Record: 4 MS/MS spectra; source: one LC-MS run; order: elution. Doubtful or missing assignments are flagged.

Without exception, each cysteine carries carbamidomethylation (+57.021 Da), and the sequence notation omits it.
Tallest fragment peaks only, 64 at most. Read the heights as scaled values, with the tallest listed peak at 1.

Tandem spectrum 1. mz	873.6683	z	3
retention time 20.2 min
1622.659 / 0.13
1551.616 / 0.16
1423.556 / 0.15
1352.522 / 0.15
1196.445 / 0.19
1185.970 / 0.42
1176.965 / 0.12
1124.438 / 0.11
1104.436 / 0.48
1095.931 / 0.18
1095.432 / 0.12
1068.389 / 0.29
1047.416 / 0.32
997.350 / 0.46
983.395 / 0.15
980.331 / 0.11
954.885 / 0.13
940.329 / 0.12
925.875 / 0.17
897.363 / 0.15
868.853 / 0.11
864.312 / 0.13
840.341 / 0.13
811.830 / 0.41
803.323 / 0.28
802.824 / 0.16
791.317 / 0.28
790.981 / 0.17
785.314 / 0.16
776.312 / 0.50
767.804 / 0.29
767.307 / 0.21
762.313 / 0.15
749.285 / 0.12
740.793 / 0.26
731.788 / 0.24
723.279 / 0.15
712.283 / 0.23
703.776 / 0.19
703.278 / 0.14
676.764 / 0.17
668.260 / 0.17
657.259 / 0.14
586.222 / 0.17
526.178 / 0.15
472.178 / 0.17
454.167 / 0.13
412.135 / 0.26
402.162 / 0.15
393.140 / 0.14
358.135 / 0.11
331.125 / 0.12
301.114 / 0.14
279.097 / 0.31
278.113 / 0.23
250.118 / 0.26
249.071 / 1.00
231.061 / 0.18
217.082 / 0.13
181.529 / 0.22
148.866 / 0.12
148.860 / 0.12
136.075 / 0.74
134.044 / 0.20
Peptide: TDNAGDQHGGGGGGGGGAGAAGGGGGGENYDD, very strong
Molecular formula: C99H143N37O48
Error: -2.1 ppm
Bonds covered: 17 of 31
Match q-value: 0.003
Protein: Heterogeneous nuclear ribonucleoprotein L (HNRNPL, P14866)
Position in protein: 63-94
Residues whose order the peaks leave open: T1-D2, G5-G13, G26-E28
Labelled peaks: 134.044 y1, 249.071 y2, 412.135 y3, 526.178 y4, 940.329 y10, 997.350 y11, 1068.389 y12, 1196.445 y14, 217.082 b2, 331.125 b3, 402.162 b4, 1124.438 b13, 1352.522 b17, 676.764 b17++, 1423.556 b18, 712.283 b18++, 740.793 b19++, 1551.616 b20, 776.312 b20++, 1622.659 b21, 811.830 b21++, 840.341 b22++, 868.853 b23++, 897.363 b24++, 925.875 b25++, 1047.416 b28++, 1104.436 b29++, 1185.970 b30++, 231.061 y2-H2O, 980.331 y11-NH3, 703.278 b18-H2O++, 703.776 b18-NH3++, 731.788 b19-H2O++, 767.307 b20-H2O++, 767.804 b20-NH3++, 802.824 b21-H2O++, 803.323 b21-NH3++, 1095.432 b29-H2O++, 1095.931 b29-NH3++, 1176.965 b30-H2O++, 250.118 NY-CO internal, 278.113 NY internal, 279.097 YD internal, 301.114 DNA internal, 358.135 DNAG internal, 393.140 NYD internal, 136.075 imm(Y)

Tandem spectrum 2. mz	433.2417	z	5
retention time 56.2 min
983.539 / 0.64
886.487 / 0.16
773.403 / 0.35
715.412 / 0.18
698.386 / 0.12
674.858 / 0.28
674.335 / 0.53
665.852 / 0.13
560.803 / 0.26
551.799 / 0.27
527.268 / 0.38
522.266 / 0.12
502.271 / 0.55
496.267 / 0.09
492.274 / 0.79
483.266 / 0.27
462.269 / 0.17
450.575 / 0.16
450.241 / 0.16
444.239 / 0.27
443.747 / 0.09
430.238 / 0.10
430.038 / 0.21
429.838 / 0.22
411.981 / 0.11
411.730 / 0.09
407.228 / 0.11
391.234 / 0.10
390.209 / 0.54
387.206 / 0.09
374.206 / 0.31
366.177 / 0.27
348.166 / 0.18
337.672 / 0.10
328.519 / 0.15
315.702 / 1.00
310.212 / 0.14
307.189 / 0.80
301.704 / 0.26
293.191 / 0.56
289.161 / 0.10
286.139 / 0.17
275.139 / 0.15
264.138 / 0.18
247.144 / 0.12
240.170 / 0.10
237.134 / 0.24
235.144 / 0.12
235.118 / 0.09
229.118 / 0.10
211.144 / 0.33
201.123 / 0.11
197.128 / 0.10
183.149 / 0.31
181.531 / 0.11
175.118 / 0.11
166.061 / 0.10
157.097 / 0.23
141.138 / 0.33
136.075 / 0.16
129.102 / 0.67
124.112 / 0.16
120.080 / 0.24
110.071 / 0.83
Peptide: KYVAT[Dehydrated]LGVEVHPLVFHTNR, strong
Molecular formula: C101H156N28O25
Error: -3.5 ppm
Bonds covered: 15 of 18
Protein: GTP-binding nuclear protein Ran (RAN, P62826)
Position in protein: 38-56
Residues whose order the peaks leave open: K1-V3, T5-L6
Labelled peaks: 175.118 y1, 289.161 y2, 390.209 y3, 527.268 y4, 264.138 y4++, 674.335 y5, 337.672 y5++, 773.403 y6, 387.206 y6++, 886.487 y7, 443.747 y7++, 983.539 y8, 492.274 y8++, 328.519 y8+++, 560.803 y9++, 374.206 y9+++, 407.228 y10+++, 674.858 y11++, 450.241 y11+++, 483.266 y12+++, 502.271 y13+++, 391.234 b3, 462.269 b4, 715.412 b7, 551.799 y9-H2O++, 665.852 y11-H2O++, 275.139 b2-NH3, 698.386 b7-NH3, 429.838 parent-NH3^5, 129.102 GV-CO internal, 157.097 GV internal, 183.149 PL-CO internal, 197.128 T[Dehydrated]L internal, 201.123 VE-CO internal, 211.144 PL internal, 229.118 VE internal, 235.118 HP internal, 237.134 VH internal, 247.144 VF internal, 286.139 GVE internal, 310.212 PLV internal, 348.166 EVH-H2O internal, 366.177 EVH internal, 110.071 imm(H), 120.080 imm(F), 136.075 imm(Y), 430.038 parent-NH3^5 M+1, 430.238 parent-NH3^5 M+2, 450.575 y11+++ M+1

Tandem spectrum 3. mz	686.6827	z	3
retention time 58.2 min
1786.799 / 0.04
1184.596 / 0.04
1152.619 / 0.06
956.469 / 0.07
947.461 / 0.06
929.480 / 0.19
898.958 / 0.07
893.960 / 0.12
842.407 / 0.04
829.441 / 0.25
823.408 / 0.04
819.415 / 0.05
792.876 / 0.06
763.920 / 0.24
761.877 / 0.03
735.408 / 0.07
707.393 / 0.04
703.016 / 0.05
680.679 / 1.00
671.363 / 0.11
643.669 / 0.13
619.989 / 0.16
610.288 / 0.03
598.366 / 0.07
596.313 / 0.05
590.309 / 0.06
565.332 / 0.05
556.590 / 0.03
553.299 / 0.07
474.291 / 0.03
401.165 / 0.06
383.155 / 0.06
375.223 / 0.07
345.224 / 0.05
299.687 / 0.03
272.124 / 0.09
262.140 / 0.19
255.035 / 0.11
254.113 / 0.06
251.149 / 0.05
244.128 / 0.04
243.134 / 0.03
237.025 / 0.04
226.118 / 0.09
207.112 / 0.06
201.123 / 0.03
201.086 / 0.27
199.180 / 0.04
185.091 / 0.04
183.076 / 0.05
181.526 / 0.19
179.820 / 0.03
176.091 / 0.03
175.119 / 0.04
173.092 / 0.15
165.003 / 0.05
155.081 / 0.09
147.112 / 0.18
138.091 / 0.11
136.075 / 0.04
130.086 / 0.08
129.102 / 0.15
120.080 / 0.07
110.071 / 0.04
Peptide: EAAEMGKGSFK[Dimethyl]YAWVLDK, moderate or EAAEMGK[Dimethyl]GSFKYAWVLDK, very weak
Labelled peaks for the first candidate: 147.112 y1, 262.140 y2, 375.223 y3, 474.291 y4, 671.363 y11++, 735.408 y12++, 763.920 y13++, 829.441 y14++, 893.960 y15++, 596.313 y15+++, 929.480 y16++, 619.989 y16+++, 643.669 y17+++, 201.086 b2, 272.124 b3, 401.165 b4, 792.876 b14++, 842.407 b15++, 898.958 b16++, 956.469 b17++, 129.102 y1-H2O, 130.086 y1-NH3, 183.076 b2-H2O, 254.113 b3-H2O, 383.155 b4-H2O, 947.461 b17-H2O++, 173.092 a2, 244.128 a3, 680.679 parent-H2O+++, 120.080 imm(F), 136.075 imm(Y)

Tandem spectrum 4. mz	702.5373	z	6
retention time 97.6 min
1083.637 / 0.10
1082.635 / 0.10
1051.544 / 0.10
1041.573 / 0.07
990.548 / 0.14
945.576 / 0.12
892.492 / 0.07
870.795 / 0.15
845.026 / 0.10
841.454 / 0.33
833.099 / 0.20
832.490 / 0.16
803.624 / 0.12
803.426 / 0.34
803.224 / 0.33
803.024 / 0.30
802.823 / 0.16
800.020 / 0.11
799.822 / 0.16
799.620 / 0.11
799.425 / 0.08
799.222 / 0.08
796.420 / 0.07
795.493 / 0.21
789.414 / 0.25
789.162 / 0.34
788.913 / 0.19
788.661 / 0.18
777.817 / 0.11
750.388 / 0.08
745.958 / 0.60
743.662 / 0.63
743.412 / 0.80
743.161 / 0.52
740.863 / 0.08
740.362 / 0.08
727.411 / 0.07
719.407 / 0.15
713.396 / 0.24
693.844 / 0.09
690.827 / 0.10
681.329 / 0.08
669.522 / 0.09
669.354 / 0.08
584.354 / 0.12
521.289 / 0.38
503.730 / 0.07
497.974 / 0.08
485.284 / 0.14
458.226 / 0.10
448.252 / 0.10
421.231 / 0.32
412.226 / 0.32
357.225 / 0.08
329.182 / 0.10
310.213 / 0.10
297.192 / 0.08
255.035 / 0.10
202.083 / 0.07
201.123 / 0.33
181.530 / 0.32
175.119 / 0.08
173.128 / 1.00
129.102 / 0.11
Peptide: ESLKNS[Phospho]ATEAAKPAKPDEKGEMQVVPVLVHLLSAISSVR picked at isotope +1, very weak or ES[Phospho]LKNSATEAAKPAKPDEKGEMQVVPVLVHLLSAISSVR picked at isotope +1, very weak or ESLKNSAT[Phospho]EAAKPAKPDEKGEMQVVPVLVHLLSAISSVR picked at isotope +1, very weak
Protein: Exosome RNA helicase MTR4 (MTREX, P42285)
Position in protein: 705-743
Labelled peaks for the first candidate: 175.119 y1, 448.252 y4, 719.407 y7, 832.490 y8, 945.576 y9, 1082.635 y10, 745.958 y14++, 795.493 y15++, 845.026 y16++, 1083.637 y10 M+1

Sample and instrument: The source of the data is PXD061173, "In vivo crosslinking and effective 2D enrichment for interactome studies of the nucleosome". Material from Homo sapiens was analysed. Conditions of this sample: strain: K562; material: whole cells; treatment: in vivo crosslinking with DSBSO; dose: 2 mM DSBSO; extract: DBCO bead affinity enrichment of crosslinked peptides, size exclusion fractionation; fraction: SEC fraction 9. Protease used: trypsin. The instrument in this experiment was Orbitrap Eclipse; ions were fragmented by HCD.